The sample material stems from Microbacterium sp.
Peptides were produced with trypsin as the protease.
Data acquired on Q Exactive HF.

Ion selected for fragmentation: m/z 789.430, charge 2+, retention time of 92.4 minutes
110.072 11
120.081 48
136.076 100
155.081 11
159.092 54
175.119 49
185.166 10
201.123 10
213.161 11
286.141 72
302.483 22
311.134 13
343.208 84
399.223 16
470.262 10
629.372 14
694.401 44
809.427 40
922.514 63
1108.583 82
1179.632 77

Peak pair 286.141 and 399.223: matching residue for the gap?
The observed gap, 113.082, agrees with the residue mass of leucine or isoleucine (L/I), 113.084.

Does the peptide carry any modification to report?
No modifications to list.

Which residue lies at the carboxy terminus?
Residue: arginine (R).

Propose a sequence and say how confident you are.
ADVLAWLDTHIPAR
Confidence in the match: 0.90

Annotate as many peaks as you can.
| m/z | ion |
|---|---|
| 110.072 | imm H |
| 159.092 | imm W |
| 175.119 | y1 |
| 185.166 | internal VL-CO |
| 213.161 | internal VL |
| 286.141 | b3 |
| 343.208 | y3 |
| 399.223 | b4 |
| 470.262 | b5 |
| 694.401 | y6 |
| 809.427 | y7 |
| 922.514 | y8 |
| 1108.583 | y9 |
| 1179.632 | y10 |

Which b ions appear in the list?
b3, b4 and b5.

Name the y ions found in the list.
y1, y3, y6, y7, y8, y9 and y10.